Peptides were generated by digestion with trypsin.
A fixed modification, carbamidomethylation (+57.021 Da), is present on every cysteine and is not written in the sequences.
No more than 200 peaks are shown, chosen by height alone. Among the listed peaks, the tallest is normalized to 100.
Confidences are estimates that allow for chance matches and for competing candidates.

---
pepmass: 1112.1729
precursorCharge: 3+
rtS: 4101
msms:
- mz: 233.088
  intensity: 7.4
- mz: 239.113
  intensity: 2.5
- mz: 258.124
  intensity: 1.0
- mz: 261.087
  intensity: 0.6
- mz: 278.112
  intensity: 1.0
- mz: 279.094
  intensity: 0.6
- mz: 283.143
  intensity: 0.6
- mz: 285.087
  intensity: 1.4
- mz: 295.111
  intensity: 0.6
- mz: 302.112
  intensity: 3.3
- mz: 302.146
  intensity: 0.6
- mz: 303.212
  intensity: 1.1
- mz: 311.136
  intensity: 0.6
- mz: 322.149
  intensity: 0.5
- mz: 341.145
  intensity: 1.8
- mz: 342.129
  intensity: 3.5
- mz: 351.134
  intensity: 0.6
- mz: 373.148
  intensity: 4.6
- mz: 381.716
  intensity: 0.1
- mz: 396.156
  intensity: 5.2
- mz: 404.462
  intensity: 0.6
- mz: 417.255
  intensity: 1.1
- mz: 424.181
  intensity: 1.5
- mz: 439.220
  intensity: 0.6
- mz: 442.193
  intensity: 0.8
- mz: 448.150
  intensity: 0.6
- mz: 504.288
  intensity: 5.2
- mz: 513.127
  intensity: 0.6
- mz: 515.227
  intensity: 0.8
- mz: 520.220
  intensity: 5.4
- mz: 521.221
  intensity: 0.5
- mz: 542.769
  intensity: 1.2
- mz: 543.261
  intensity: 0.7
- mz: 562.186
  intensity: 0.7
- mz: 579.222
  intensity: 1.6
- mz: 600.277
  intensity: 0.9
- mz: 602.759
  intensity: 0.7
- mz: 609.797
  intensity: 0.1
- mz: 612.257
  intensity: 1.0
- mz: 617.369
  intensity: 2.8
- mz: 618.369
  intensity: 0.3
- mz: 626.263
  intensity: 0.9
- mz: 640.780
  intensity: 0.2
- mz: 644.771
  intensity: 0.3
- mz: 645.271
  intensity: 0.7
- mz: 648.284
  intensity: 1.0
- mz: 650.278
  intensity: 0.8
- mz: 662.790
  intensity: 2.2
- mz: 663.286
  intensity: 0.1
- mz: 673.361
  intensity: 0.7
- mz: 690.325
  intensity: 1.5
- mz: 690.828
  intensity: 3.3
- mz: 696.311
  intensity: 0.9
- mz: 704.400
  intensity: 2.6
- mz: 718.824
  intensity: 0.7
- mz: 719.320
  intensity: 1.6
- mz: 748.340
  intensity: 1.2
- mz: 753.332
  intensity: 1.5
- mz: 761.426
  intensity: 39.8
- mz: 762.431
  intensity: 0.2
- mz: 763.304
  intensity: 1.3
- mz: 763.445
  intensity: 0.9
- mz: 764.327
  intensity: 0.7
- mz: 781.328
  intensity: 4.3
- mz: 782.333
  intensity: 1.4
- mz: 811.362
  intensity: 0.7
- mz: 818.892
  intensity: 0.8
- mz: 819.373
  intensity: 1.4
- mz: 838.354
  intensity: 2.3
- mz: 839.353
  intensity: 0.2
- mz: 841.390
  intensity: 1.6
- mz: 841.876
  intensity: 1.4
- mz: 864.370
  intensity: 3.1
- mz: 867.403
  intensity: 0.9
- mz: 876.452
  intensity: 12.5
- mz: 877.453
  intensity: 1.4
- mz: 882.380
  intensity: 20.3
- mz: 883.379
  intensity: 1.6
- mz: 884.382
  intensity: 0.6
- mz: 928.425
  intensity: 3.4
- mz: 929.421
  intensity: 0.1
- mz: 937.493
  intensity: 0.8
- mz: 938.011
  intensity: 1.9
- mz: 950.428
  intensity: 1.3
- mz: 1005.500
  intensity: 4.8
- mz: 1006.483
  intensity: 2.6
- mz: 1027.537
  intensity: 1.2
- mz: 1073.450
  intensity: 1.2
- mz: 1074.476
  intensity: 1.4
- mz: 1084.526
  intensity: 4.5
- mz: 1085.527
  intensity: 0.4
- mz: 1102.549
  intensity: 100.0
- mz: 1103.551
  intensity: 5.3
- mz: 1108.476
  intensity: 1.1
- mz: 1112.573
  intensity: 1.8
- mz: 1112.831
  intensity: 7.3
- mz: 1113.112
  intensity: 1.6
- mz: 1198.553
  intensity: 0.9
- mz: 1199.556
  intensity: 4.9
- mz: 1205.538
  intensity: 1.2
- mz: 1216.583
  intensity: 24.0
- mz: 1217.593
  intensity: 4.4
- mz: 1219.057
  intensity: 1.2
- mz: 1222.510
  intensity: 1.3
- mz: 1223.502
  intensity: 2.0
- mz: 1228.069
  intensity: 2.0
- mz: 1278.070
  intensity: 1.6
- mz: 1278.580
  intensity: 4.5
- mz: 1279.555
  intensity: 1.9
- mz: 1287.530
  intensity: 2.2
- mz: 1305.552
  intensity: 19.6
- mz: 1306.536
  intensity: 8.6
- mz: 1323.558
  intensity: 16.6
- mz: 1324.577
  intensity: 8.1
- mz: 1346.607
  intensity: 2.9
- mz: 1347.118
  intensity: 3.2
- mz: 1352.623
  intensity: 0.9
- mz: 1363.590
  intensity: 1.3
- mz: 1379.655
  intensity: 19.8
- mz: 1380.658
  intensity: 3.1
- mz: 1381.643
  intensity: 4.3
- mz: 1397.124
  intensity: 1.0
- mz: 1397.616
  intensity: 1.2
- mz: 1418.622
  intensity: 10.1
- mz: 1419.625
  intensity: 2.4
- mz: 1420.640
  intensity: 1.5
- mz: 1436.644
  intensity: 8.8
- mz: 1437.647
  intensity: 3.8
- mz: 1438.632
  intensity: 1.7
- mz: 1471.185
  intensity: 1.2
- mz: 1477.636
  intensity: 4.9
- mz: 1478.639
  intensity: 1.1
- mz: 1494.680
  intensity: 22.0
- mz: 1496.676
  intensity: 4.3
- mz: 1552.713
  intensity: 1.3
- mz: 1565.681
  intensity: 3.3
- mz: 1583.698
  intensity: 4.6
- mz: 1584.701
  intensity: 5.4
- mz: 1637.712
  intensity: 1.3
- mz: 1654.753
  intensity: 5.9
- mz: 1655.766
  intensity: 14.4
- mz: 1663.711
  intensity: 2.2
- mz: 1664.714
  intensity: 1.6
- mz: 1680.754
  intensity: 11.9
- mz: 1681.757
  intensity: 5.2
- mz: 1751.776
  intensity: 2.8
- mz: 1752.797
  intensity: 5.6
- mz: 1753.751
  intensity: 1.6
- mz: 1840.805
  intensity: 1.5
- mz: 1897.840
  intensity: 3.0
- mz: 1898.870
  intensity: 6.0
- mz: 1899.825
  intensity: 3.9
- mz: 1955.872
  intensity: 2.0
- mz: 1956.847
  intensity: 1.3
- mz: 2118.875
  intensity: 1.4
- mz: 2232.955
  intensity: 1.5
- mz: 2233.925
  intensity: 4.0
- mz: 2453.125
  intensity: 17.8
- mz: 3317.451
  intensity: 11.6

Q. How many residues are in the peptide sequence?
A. Number of residues: 28.

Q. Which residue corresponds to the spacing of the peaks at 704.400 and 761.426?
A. It works out to 57.026, which fits glycine (G) (residue mass 57.021).

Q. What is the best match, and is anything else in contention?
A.
1. TMYFTHTPENTIFAWDYNPEDGSLSNKR, almost certain

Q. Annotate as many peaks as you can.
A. 303.21 [y2] | 417.26 [y3] | 504.29 [y4] | 617.37 [y5] | 704.40 [y6] | 761.43 [y7] | 876.45 [y8] | 1005.50 [y9] | 1102.55 [y10] | 1216.58 [y11] | 1379.66 [y12] | 690.33 [y12(2+)] | 1494.68 [y13] | 1680.75 [y14] | 1751.78 [y15] | 1898.87 [y16] | 1006.48 [y17(2+)] | 2453.13 [y21] | 396.16 [b3] | 781.33 [b6] | 882.38 [b7] | 1108.48 [b9] | 1222.51 [b10] | 1323.56 [b11] | 1436.64 [b12] | 718.82 [b12(2+)] | 1583.70 [b13] | 1654.75 [b14] | 1840.81 [b15] | 1955.87 [b16] | 2118.88 [b17] | 2232.96 [b18] | 1287.53 [b21(2+)] | 1084.53 [y10-H2O] | 542.77 [y10-H2O(2+)] | 543.26 [y10-NH3(2+)] | 1198.55 [y11-H2O] | 1199.56 [y11-NH3] | 600.28 [y11-NH3(2+)] | 1477.64 [y13-NH3] | 1663.71 [y14-NH3] | 867.40 [y15-H2O(2+)] | 626.26 [b5-H2O] | 864.37 [b7-H2O] | 602.76 [b10-H2O(2+)] | 1305.55 [b11-H2O] | 1306.54 [b11-NH3] | 1418.62 [b12-H2O] | 1565.68 [b13-H2O] | 1637.71 [b14-NH3] | 819.37 [b14-NH3(2+)] | 753.33 [a6] | 239.11 [int TH] | 258.12 [int AW] | 278.11 [int YN] | 279.09 [int DY] | 283.14 [int YF-CO] | 295.11 [int MY] | 302.11 [int WD] | 311.14 [int YF] | 341.15 [int PEN] | 342.13 [int PED] | 373.15 [int AWD] | 442.19 [int TPEN] | 520.22 [int FAWD] | 521.22 [int FAWD isotope] | 618.37 [y5 isotope] | 762.43 [y7 isotope] | 782.33 [b6 isotope] | 877.45 [y8 isotope] | 883.38 [b7 isotope] | 884.38 [b7 2nd isotope] | 1085.53 [y10-H2O isotope] | 1103.55 [y10 isotope] | 1217.59 [y11 isotope] | 1380.66 [y12 isotope] | 1419.63 [b12-H2O isotope] | 1420.64 [b12-H2O 2nd isotope] | 1437.65 [b12 isotope] | 1478.64 [y13-NH3 isotope] | 1584.70 [b13 isotope] | 1664.71 [y14-NH3 isotope] | 1681.76 [y14 isotope]

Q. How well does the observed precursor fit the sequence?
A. Error in ppm: -2.0 (calculated m/z 1112.1752).

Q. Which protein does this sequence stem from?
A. SMP-30/Gluconolactonase/LRE-like region domain-containing protein (SMACR_06488, A0A8S8ZM65), residues 175 to 202.

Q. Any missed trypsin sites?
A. The sequence shows 1: after K27.

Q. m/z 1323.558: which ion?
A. The signal at m/z 1323.558 is annotated b11: the first 11 residues (TMYFTHTPENT), charge 1+.